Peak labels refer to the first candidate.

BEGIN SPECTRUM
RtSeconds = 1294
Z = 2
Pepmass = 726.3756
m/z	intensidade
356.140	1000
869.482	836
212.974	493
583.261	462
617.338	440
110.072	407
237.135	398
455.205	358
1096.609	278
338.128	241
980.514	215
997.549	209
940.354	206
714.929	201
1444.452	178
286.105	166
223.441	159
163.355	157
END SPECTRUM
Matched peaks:
869.482 y8
997.549 y9 +Q
1096.609 y10 +V
617.338 y11^2 +H
356.140 b3 +SMH
455.205 b4 +V
583.261 b5 +Q
980.514 y9-NH3
338.128 b3-H2O
237.135 internal HV
110.072 immonium H
Putative IDs:
1) SMHVQPQVAAQQK - 0.90
Modified residues: none | Molecular formula: C61H102N20O19S | Error: +1.1 ppm | Explained intensity: 76% | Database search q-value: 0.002 | Measured neutral mass: 1450.737 Da | Specificity: one end was not made by the enzyme

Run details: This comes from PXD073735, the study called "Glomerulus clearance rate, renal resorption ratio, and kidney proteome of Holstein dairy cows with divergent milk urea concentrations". The biological material was derived from Bos taurus. Sample conditions: strain: German Holstein; material: kidney cortex and medulla; medium: total mixed ration, 15% crude protein. The protease here was trypsin. MS used: Q Exactive HF.